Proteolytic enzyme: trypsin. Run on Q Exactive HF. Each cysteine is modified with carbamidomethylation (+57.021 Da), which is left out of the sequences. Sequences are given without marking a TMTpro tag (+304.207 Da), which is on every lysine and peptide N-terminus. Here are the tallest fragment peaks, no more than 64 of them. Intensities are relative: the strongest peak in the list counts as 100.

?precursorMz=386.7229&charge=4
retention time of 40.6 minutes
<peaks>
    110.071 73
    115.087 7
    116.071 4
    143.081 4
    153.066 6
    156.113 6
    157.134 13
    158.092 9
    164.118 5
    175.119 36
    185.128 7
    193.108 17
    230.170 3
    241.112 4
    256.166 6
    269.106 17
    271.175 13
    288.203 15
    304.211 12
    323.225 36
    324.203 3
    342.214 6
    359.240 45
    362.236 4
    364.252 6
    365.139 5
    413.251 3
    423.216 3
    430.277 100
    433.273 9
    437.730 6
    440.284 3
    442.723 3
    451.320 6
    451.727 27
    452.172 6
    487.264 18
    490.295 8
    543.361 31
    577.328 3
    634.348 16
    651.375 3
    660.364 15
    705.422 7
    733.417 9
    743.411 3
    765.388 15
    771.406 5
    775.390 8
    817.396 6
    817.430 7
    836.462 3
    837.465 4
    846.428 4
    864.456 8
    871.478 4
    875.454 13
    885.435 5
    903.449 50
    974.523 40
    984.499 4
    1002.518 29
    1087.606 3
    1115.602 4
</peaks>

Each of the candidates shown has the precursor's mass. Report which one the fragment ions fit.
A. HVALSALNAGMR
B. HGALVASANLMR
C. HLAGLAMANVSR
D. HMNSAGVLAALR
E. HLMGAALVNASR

D, that is, HMNSAGVLAALR. Series b and y, matched ions: 2 for A, 2 for B, 2 for C, 7 for D and 2 for E.

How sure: 0.99
Ion assignments: 110.071 Imm-H | 115.087 internal AA-CO | 143.081 internal AA | 157.134 internal LA-CO | 158.092 y1-NH3 | 175.119 y1 | 185.128 internal LA | 256.166 internal LAA | 271.175 y2-NH3 | 288.203 y2 | 342.214 y3-NH3 | 359.240 y3 | 413.251 y4-NH3 | 423.216 b5^2+ | 430.277 y4 | 442.723 b6-H2O^2+ | 451.727 b6^2+ | 543.361 y5